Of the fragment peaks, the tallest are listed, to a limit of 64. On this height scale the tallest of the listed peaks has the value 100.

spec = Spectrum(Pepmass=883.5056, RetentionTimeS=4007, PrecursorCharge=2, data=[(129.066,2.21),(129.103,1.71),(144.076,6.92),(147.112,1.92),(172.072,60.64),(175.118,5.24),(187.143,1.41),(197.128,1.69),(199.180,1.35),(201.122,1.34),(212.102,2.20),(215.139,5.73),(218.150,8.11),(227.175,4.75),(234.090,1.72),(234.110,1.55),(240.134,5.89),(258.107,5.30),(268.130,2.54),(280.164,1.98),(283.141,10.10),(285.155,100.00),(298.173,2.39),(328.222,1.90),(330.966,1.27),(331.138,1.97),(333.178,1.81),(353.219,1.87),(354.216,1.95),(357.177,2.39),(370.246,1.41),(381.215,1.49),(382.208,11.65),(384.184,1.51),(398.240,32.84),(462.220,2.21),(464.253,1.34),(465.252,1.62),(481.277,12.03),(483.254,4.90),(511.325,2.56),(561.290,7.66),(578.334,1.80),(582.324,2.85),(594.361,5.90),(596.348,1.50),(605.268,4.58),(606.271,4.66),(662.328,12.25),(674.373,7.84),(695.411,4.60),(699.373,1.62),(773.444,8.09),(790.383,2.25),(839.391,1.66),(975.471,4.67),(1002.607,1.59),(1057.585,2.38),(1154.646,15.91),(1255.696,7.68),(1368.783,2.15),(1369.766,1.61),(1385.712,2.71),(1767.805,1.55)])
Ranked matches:
  [+43.0058]-QLLLTPNAVVIVEDAK	99%
Formula: C79H136N20O25
Explained intensity: 78%
Bonds covered: 13 of 15
Protein: Unconventional myosin-Ic (MYO1C, O00159)
Measured neutral mass: 1764.997 Da
Order not fixed by the main ion series: N7-V9
Peak assignments:
m/z 129.103: y_1-H2O
m/z 144.076: a_1
m/z 147.112: y_1
m/z 172.072: b_1
m/z 187.143: int. LT-CO
m/z 197.128: int. LT-H2O
m/z 199.180: int. LL-CO
m/z 201.122: y_2-NH3
m/z 212.102: int. PN
m/z 215.139: int. LT
m/z 218.150: y_2
m/z 227.175: int. LL
m/z 268.130: b_2-NH3
m/z 283.141: int. PNA
m/z 285.155: b_2
m/z 328.222: int. LLT
m/z 333.178: y_3
m/z 370.246: a_3
m/z 381.215: b_3-NH3
m/z 382.208: int. PNAV
m/z 398.240: b_3
m/z 462.220: y_4
m/z 481.277: int. PNAVV
m/z 511.325: b_4
m/z 561.290: y_5
m/z 594.361: b_5-H2O
m/z 674.373: y_6
m/z 773.444: y_7
m/z 1057.585: y_10
m/z 1154.646: y_11
m/z 1255.696: y_12
m/z 1368.783: y_13

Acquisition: The sample is from Homo sapiens. Conditions of this sample: material: lung tissue; clinical group: adjacent non-tumor lung; method: label-free LC-MS/MS, Q Exactive, basic reversed-phase fractionation; fraction: bRPLC fraction 12. Enzyme used for proteolysis: trypsin. Tandem mass spectra were obtained by HCD.